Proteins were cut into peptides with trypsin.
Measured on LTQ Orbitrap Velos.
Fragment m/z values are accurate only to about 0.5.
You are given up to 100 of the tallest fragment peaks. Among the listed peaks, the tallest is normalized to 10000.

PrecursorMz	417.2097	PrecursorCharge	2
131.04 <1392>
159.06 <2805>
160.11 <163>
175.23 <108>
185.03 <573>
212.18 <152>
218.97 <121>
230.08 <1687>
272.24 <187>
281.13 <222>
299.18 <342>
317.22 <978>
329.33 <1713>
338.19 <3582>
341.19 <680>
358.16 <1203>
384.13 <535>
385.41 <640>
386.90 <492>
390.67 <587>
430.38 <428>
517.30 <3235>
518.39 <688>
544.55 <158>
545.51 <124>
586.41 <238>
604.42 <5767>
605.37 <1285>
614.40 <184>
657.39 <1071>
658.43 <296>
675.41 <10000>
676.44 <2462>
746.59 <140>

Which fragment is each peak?
* 175.23 = y1 +R
* 272.24 = y2 +P
* 329.33 = y3 +G
* 517.30 = y5 +TS
* 604.42 = y6 +S
* 675.41 = y7 +A
* 338.19 = y7(2+)
* 159.06 = b2 +AS
* 230.08 = b3 +A
* 317.22 = b4 +S
* 586.41 = y6-18
* 657.39 = y7-18
* 212.18 = b3-18
* 299.18 = b4-18
* 131.04 = a2
* 518.39 = y5 M+1
* 605.37 = y6 M+1
* 676.44 = y7 M+1

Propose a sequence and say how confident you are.
ASASTSGPR
Estimated confidence: 0.98
Next best: nothing close